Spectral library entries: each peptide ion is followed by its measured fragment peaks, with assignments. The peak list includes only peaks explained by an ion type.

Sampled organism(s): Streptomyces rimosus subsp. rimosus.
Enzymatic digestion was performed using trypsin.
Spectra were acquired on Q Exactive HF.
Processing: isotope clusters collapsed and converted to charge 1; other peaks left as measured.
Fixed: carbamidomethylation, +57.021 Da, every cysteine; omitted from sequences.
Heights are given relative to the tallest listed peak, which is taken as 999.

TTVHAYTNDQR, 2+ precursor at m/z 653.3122
    110.072,"680" [imm(H)]
    175.107,"52" [a_2]
    175.119,"156" [y_1]
    181.108,"25" [int(HA-CO)]
    185.093,"127" [b_2-H2O]
    203.103,"142" [b_2]
    209.104,"200" [int(HA)]
    209.140,"46" [int(VH-CO)]
    237.135,"74" [int(VH)]
    284.161,"76" [b_3-H2O]
    286.150,"68" [y_2-NH3]
    303.178,"822" [y_2]
    411.234,"93" [a_4]
    439.232,"154" [b_4]
    482.277,"44" [a_5]
    510.268,"115" [b_5]
    552.267,"41" [y_9++]
    633.297,"132" [y_5]
    796.356,"465" [y_6]
    867.394,"809" [y_7]
    986.448,"79" [y_8-H2O]
    1003.438,"53" [b_9]
    1004.456,"999" [y_8]
    1103.521,"51" [y_9]
Est. probability: 0.99

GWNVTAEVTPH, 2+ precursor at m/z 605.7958
    87.056,"305" [imm(N)]
    110.072,"258" [imm(H)]
    156.077,"409" [y_1]
    159.092,"99" [imm(W)]
    171.113,"53" [int(TP-CO)]
    173.129,"130" [int(VT-CO)]
    186.124,"233" [int(NV-CO)]
    199.108,"80" [int(TP)]
    201.124,"81" [int(VT)]
    214.119,"94" [int(NV)]
    216.114,"352" [a_2]
    235.120,"307" [y_2-H2O]
    244.109,"537" [b_2]
    253.130,"999" [y_2]
    300.157,"61" [int(AEV)]
    330.158,"58" [a_3]
    354.178,"184" [y_3]
    358.152,"369" [b_3]
    582.291,"68" [y_5]
    653.329,"128" [y_6]
    754.376,"304" [y_7]
    967.483,"77" [y_9]
Est. probability: 0.99

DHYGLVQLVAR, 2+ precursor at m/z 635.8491
    101.072,"32" [imm(Q)]
    110.072,"209" [imm(H)]
    136.076,"45" [imm(Y)]
    143.118,"33" [int(GL-CO)]
    171.113,"35" [int(GL)]
    175.120,"160" [y_1]
    225.099,"196" [a_2]
    235.083,"106" [b_2-H2O]
    246.157,"35" [y_2]
    253.094,"999" [b_2]
    398.147,"48" [b_3-H2O]
    416.158,"198" [b_3]
    458.310,"34" [y_4]
    473.179,"68" [b_4]
    586.269,"42" [b_5]
    586.372,"91" [y_5]
    685.437,"165" [y_6]
    798.524,"80" [y_7]
    855.543,"645" [y_8]
    1018.607,"755" [y_9]
    1155.672,"72" [y_10]
Est. probability: 0.99

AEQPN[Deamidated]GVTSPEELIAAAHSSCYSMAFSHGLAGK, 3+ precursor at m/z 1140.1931
    270.109,"34" [int(PN[Deamidated]G)]
    329.146,"82" [b_3]
    369.178,"65" [int(PN[Deamidated]GV)]
    445.278,"83" [y_5]
    470.228,"36" [int(PN[Deamidated]GVT)]
    557.258,"36" [int(PN[Deamidated]GVTS)]
    582.336,"55" [y_6]
    669.370,"71" [y_7]
    816.438,"46" [y_8]
    887.476,"51" [y_9]
    1105.547,"62" [y_11]
    1267.606,"76" [y_24++]
    1428.642,"45" [y_13]
    1515.674,"100" [y_14]
    1602.705,"182" [y_15]
    1739.765,"205" [y_16]
    1810.805,"144" [y_17]
    1881.842,"91" [y_18]
    1952.887,"104" [y_19]
    2065.961,"39" [y_20]
    2179.049,"51" [y_21]
    2621.221,"164" [y_25]
    2704.249,"42" [y_26-H2O]
    2722.265,"355" [y_26]
    2821.326,"68" [y_27]
    2878.354,"185" [y_28]
    2993.376,"106" [y_29]
    3072.420,"243" [y_30-H2O]
    3090.439,"999" [y_30]
    3200.492,"130" [y_31-H2O]
Est. probability: 0.95